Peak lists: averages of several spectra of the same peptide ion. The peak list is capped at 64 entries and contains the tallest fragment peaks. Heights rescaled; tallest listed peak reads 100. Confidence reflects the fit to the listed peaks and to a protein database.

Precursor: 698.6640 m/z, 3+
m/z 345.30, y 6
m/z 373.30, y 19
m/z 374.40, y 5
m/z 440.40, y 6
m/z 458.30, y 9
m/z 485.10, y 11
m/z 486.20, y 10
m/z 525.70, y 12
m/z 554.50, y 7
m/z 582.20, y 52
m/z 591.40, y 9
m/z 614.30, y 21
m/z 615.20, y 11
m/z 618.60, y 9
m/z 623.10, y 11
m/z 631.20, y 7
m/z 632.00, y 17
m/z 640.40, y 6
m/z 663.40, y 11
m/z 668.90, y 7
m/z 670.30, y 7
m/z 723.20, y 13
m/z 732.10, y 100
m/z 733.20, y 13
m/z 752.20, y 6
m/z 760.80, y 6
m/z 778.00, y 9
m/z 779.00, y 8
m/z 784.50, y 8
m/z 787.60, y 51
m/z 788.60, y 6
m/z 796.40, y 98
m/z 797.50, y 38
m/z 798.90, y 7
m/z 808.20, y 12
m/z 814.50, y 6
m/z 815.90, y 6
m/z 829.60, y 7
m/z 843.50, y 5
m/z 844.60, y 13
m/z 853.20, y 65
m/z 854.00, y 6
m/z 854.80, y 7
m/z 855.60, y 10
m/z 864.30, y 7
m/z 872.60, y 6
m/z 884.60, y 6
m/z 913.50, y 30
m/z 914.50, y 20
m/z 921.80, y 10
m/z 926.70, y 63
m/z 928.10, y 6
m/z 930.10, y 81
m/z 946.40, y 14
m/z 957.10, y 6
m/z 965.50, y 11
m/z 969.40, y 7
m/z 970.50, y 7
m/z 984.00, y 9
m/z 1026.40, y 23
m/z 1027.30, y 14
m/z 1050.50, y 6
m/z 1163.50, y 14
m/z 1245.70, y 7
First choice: QNFLESLVHGNYTEEDAK (99%)
PTMs: none | Matched intensity: 61% | Backbone bonds with an ion: 9 of 17 | Stretches of unproven order: Q1-N2, S6-L7, N11-T13, E14-K18
Matched peaks:
591.40	y5
969.40	y8
1026.40	y9
1163.50	y10
582.20	y10++
632.00	y11++
732.10	y13++
796.40	y14++
853.20	y15++
926.70	y16++
614.30	b5-H2O
814.50	b7-H2O
913.50	b8-H2O
1050.50	b9-H2O
930.10	b16-H2O++
965.50	b17-H2O++
485.10	y8++ or b4-H2O
808.20	b14-H2O++ or b14-NH3++
615.20	b5-H2O iso1
914.50	b8-H2O iso1
1027.30	y9 iso1

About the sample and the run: The sample was sourced from Schizosaccharomyces pombe. MS2 fragmentation method: CID. Fragment tolerance: 0.5 m/z.